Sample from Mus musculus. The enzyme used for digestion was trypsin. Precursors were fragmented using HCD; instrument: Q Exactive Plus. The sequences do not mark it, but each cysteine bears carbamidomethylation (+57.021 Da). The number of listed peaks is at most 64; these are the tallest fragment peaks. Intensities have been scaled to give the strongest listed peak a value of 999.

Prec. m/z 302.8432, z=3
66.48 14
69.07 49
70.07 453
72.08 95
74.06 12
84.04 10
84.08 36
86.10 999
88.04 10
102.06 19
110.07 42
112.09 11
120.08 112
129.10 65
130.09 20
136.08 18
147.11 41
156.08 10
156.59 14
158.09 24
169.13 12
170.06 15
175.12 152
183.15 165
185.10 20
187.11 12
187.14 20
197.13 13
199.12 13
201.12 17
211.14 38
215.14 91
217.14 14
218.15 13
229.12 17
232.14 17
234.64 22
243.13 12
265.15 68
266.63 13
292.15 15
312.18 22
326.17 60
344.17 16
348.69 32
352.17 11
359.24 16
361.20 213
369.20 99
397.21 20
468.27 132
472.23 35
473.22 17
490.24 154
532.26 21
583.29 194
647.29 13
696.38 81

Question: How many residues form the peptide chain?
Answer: Number of residues: 8.

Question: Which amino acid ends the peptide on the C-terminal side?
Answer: It is arginine (R).

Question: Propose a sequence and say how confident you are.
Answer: IPLDVGHR - 99%

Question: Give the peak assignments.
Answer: 86.10 immonium L/I, 70.07 immonium P, 583.29 y5, 183.15 a2, 175.12 y1, 468.27 y4, 369.20 y3, 72.08 immonium V, 696.38 y6, 265.15 y7^3, 326.17 int(PLD), 110.07 immonium H, 211.14 b2, 348.69 y6^2, 158.09 y1-17, 312.18 y2, 234.64 y4^2, 185.10 y3^2, 397.21 y7^2, 229.12 int(LD), 201.12 int(LD-28), 292.15 y5^2, 156.59 y2^2, 112.09 immonium R-17, 352.17 y3-17, 88.04 immonium D